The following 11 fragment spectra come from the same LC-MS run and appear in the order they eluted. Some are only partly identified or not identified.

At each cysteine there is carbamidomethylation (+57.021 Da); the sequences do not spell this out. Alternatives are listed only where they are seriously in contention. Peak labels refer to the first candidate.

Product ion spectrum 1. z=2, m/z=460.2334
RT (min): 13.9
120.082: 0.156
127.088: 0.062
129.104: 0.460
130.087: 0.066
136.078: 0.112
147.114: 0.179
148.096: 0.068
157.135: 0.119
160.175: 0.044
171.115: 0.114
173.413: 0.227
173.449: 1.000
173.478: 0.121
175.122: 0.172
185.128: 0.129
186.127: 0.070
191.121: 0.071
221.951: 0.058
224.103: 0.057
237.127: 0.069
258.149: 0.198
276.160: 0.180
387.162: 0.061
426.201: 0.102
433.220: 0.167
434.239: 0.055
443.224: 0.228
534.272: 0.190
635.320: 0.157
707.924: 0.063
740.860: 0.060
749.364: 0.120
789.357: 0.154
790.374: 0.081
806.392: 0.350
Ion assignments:
175.122 → y1
433.220 → y4
534.272 → y5
635.320 → y6
749.364 → y7
806.392 → y8
171.115 → b2
789.357 → y8-NH3
Proposed peptide: IGNTTGNSR, highly likely
Calculated mass: 918.4519 Da
Matched intensity: 26%

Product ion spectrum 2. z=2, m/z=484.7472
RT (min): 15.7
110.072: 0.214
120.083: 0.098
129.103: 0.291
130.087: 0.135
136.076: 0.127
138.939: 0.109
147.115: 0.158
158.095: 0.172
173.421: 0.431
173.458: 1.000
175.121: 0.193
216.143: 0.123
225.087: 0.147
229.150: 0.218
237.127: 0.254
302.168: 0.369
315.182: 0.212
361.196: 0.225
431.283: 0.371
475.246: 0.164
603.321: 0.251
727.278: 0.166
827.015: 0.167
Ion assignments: no assignments
Proposed peptide: no peptide assigned

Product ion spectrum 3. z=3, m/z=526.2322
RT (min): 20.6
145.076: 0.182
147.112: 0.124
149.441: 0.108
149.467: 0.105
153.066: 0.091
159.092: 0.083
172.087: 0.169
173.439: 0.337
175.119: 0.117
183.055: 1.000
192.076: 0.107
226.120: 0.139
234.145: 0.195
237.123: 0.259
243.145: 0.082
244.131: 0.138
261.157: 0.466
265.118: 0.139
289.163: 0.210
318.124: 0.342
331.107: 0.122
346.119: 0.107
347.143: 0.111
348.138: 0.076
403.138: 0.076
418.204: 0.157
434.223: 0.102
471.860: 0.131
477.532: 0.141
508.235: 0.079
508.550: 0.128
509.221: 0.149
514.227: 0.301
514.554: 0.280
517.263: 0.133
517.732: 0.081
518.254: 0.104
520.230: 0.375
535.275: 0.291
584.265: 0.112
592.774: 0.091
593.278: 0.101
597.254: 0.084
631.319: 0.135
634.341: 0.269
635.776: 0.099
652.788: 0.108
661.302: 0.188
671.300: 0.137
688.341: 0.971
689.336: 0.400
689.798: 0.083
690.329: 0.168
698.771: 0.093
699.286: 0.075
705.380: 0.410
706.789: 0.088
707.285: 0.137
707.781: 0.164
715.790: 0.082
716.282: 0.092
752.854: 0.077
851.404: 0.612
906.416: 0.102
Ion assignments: no assignments
Proposed peptide: not identified

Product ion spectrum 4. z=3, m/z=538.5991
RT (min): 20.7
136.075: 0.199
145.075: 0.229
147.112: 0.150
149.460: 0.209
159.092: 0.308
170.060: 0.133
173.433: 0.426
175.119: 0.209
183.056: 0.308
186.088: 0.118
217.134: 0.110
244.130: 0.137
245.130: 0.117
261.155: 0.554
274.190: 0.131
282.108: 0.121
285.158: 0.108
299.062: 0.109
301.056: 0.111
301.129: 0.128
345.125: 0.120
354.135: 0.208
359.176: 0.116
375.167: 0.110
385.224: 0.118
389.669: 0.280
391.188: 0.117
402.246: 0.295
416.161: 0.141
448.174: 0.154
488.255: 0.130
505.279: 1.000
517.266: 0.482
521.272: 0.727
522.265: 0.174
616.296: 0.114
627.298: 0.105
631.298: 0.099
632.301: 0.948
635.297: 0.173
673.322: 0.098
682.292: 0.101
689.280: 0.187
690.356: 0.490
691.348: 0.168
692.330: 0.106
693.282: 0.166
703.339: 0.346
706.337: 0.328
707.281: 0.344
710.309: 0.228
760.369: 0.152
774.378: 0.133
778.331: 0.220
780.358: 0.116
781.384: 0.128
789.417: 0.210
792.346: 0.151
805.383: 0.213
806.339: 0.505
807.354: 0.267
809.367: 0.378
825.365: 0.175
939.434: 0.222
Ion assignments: no assignments
Proposed peptide: not identified

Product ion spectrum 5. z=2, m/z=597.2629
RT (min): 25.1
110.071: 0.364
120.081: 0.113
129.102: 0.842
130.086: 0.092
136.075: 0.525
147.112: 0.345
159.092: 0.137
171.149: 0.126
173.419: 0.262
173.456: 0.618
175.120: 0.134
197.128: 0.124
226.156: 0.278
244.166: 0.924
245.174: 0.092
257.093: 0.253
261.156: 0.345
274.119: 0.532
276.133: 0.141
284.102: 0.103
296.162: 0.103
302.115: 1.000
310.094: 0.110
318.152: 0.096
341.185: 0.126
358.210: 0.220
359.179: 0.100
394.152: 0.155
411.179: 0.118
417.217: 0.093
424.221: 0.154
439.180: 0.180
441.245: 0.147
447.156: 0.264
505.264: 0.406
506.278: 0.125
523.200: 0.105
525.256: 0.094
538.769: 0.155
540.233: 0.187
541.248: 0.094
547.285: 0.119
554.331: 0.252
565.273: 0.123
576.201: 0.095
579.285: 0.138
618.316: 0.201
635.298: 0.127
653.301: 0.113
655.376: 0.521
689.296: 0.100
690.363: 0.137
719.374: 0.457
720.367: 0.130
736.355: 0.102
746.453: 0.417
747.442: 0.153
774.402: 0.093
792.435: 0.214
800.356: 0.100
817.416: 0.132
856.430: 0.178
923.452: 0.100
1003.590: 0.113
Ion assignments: no assignments
Proposed peptide: none found

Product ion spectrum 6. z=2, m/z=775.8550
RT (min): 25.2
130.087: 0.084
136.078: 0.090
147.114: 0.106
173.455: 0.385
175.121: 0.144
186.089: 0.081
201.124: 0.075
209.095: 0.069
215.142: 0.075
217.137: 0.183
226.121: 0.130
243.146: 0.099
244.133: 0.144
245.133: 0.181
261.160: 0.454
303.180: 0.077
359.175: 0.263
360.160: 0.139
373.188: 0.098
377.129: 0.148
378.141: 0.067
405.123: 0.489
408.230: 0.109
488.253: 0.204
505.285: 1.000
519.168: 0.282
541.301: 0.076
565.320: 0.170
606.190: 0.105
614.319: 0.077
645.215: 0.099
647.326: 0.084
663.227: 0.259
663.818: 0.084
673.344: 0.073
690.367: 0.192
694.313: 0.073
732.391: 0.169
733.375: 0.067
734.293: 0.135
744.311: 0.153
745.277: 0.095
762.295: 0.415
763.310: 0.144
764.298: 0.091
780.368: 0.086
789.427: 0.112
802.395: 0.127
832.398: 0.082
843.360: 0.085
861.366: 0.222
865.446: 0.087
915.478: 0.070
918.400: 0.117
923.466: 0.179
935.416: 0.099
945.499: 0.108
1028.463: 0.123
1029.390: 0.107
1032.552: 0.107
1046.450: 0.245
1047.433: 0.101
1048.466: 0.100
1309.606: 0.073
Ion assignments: no assignments
Proposed peptide: unidentified

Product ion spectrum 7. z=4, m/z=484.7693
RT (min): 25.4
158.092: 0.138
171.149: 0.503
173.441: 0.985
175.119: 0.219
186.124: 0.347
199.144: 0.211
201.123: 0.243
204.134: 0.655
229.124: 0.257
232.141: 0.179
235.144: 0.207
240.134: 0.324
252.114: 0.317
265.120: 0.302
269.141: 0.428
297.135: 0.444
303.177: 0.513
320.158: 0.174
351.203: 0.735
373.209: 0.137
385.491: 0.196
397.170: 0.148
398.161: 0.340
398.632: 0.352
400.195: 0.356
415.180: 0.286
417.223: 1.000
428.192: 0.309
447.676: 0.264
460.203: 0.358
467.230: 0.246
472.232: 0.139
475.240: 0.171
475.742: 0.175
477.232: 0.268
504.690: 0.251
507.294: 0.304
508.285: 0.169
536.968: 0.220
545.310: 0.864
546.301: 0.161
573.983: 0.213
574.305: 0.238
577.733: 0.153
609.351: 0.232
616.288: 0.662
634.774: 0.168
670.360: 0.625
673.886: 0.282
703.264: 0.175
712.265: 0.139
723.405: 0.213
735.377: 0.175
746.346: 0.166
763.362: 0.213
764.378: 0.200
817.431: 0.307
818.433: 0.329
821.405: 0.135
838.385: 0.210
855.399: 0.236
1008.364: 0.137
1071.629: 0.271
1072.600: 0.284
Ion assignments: no assignments
Proposed peptide: unidentified

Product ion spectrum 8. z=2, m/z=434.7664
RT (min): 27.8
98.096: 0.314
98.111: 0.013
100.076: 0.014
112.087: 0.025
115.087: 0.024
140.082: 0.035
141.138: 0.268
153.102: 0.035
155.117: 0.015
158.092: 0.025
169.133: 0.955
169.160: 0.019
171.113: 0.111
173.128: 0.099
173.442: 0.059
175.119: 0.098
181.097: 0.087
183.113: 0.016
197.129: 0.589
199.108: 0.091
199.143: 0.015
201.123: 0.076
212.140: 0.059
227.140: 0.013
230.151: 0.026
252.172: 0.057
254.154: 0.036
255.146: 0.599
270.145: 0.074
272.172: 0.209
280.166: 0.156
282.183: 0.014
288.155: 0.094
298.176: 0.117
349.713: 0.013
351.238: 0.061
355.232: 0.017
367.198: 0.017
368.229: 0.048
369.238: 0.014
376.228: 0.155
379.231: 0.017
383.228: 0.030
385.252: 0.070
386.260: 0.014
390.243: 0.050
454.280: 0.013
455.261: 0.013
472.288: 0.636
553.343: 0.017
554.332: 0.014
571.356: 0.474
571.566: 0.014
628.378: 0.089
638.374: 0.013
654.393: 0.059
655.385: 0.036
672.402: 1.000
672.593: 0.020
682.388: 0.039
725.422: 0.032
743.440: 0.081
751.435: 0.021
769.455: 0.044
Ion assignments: no assignments
Proposed peptide: no peptide assigned

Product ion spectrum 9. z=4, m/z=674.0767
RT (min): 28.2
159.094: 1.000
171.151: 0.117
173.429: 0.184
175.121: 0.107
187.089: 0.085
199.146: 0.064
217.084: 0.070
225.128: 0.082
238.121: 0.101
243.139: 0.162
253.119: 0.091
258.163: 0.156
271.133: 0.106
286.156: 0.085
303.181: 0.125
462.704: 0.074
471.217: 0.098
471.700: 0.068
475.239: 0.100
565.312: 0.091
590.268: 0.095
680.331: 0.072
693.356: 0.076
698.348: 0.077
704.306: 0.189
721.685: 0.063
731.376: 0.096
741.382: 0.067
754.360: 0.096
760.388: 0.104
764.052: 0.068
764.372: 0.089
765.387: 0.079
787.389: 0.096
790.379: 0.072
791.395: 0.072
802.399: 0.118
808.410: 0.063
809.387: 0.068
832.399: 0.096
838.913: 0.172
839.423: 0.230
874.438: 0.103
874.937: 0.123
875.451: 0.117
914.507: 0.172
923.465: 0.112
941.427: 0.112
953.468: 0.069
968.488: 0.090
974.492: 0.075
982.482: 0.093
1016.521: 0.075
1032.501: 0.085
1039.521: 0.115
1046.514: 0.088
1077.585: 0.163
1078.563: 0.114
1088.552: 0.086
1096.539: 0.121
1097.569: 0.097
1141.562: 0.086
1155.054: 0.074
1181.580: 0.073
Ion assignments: no assignments
Proposed peptide: not identified

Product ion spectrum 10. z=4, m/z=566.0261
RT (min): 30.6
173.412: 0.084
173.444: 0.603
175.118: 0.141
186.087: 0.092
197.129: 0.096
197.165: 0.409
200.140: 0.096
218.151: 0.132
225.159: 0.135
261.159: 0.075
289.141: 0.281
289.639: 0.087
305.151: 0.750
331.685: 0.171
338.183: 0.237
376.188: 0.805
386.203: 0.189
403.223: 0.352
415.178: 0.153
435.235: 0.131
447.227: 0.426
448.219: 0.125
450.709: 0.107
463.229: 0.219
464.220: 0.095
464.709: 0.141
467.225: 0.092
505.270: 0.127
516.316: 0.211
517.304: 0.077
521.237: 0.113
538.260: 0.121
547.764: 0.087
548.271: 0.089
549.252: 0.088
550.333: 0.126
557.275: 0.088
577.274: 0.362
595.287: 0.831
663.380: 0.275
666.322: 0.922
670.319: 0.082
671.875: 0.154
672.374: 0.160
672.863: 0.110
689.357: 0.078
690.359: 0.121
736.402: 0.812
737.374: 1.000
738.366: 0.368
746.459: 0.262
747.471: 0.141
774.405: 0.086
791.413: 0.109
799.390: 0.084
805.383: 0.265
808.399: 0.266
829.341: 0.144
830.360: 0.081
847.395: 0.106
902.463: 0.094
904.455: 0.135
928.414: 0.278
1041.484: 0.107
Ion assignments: no assignments
Proposed peptide: none found

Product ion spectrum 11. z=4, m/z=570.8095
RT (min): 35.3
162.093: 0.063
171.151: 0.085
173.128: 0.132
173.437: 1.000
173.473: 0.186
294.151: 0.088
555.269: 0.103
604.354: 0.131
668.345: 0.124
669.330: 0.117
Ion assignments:
294.151 → y2
555.269 → y4
668.345 → y5
173.128 → a2
Proposed peptide: SIEKNELDKELSLILNFM(ox)K, about even

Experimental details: The sample under study is from Fusobacterium nucleatum subsp. nucleatum ATCC 23726. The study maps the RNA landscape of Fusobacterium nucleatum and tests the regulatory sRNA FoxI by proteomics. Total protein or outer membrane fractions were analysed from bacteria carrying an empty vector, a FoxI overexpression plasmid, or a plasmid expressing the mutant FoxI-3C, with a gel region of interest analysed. Sample details: strain: ATCC 23726. Proteins were cut into peptides with trypsin. Instrument = Orbitrap Fusion; fragmentation = HCD.